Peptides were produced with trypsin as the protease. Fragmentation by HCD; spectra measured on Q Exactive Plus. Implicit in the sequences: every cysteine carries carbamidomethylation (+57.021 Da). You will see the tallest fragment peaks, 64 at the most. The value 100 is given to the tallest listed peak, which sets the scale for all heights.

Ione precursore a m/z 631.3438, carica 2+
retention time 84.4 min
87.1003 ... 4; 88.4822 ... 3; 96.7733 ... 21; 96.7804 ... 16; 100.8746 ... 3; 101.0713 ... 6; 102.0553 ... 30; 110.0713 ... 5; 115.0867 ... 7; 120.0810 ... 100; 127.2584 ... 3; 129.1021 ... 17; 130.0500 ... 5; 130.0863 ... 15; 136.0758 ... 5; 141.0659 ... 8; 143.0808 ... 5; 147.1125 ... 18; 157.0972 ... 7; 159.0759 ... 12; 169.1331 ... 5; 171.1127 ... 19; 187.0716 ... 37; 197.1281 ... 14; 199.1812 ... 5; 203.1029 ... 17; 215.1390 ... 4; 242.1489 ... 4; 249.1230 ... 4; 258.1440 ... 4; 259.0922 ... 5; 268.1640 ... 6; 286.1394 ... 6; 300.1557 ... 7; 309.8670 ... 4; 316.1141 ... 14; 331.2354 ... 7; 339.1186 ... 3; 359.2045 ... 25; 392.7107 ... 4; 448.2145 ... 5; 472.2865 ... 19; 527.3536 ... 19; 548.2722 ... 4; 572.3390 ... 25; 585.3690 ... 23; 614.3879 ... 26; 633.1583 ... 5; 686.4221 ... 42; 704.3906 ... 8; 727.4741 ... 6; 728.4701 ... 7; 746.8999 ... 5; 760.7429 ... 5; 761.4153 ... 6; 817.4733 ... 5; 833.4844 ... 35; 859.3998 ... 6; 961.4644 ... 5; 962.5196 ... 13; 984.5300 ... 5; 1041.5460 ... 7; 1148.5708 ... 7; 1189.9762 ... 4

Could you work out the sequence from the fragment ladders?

The precursor, m/z 631.3438 with charge state 2+, has neutral mass 1260.673 Da.

y ions read from the C-terminal end; the starting point is water plus a proton (19.018):
y2 203.1029: +184.0851 = a gap (could be P + S, in either order)
y3 359.2045: +156.1016 = R
y4 472.2865: +113.0820 = L/I
y5 585.3690: +113.0825 = L/I
y6 686.4221: +101.0531 = T
y7 833.4844: +147.0623 = F
y8 962.5196: +129.0352 = E
How far from the last y ion to MH+? 299.16 = a gap (could be L/I + W, in either order)

Series: b; read from: N-terminus; start: a proton (1.007):
b2 171.1127: +170.1054 = a gap (could be A + V, or G + L/I, in either order)
b3 300.1557: +129.0430 = E

Combined: [170.1054 Da]EEFTLLR[184.0851 Da]. These steps give only the mass of each gap. Each L may be isoleucine.

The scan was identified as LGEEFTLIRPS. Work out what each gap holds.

170.1054 Da is LG, whose residues add up to 170.106.
184.0851 Da is PS, whose residues add up to 184.085.
Peptide mass: 1260.671 Da (calculated).

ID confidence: 99%
Explained peaks: imm. E (102.0553), imm. F (120.0810), b2 (171.1127), y2 (203.1029), b3 (300.1557), GEE internal (316.1141), y3 (359.2045), y4 (472.2865), y5 (585.3690), y6 (686.4221), y7 (833.4844), y8 (962.5196)